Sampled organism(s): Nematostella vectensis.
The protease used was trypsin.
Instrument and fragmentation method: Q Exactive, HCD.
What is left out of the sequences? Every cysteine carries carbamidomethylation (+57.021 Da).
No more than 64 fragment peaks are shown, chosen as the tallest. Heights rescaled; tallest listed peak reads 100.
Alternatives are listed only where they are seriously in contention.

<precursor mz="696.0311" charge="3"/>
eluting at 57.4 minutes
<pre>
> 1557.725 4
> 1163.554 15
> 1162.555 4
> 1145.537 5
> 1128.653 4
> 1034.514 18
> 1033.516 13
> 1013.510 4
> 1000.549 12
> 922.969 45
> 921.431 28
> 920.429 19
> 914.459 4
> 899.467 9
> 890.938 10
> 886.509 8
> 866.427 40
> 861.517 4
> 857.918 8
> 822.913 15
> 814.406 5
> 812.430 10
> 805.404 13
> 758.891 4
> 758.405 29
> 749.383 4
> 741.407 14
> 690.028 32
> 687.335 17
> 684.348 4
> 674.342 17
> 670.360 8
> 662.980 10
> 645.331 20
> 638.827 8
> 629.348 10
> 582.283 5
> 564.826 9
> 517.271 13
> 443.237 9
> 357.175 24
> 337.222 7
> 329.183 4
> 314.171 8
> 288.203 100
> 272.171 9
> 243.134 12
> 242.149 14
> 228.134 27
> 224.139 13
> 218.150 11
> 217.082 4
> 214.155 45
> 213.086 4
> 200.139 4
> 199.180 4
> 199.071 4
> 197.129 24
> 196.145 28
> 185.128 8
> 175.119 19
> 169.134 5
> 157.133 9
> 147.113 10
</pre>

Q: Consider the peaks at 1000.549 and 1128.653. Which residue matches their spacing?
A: The spacing of 128.104 matches lysine (K), whose residue mass is 128.095.

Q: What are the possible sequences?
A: QILSEEEEKNKLQNDIR [99%]

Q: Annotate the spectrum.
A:
175.119,y1 +R
288.203,y2 +I
517.271,y4 +ND
645.331,y5 +Q
886.509,y7 +KL
1000.549,y8 +N
1128.653,y9 +K
564.826,y9²⁺
629.348,y10²⁺ +E
822.913,y13²⁺ +EEE
866.427,y14²⁺ +S
922.969,y15²⁺ +L
242.149,b2 +QI
749.383,y12-H2O²⁺
814.406,y13-NH3²⁺
857.918,y14-NH3²⁺
914.459,y15-NH3²⁺
224.139,b2-H2O
337.222,b3-H2O
890.938,b15-H2O²⁺
214.155,a2
690.028,prec-H2O³⁺
199.071,internal SE-H2O
217.082,internal SE

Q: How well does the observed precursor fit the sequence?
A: We calculate m/z 696.0307, so the error is +0.6 ppm.

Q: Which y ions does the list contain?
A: y1, y2, y4, y5, y7, y8, y9, y10, y13, y14 and y15.